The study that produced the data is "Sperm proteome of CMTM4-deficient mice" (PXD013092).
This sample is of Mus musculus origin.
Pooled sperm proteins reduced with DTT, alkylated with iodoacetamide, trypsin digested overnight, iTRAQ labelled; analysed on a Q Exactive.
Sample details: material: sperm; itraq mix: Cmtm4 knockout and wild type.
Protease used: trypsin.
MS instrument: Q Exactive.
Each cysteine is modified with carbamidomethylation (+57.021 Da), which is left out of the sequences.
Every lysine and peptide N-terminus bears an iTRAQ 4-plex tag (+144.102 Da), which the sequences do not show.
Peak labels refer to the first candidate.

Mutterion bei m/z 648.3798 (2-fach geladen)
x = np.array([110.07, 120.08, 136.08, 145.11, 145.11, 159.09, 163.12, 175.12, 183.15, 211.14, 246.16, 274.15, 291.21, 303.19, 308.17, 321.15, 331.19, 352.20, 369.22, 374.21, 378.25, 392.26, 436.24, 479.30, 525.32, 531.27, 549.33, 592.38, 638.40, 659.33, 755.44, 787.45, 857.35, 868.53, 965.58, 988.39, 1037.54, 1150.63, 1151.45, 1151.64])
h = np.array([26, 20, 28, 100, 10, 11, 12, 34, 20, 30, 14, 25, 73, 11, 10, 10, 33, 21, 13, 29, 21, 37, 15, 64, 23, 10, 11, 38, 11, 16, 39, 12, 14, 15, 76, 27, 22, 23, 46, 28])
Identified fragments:
136.08 → immonium Y
145.11 → tag ion
159.09 → immonium W
183.15 → internal-PL-CO
211.14 → internal-PL
291.21 → y_1
303.19 → a_1
331.19 → b_1
369.22 → y_5-H2O++
374.21 → internal-PLY
392.26 → y_2
479.30 → y_3
592.38 → y_4
755.44 → y_5
868.53 → y_6
965.58 → y_7
Potential peptides:
* WPLYLSTK [0.99]
Elemental formula: C58[13C]6H98N12[15N]2O14 | Monoisotopic mass: 1294.7529 Da | Cleavages seen: 7 of 7 | Residues the ladder does not order: none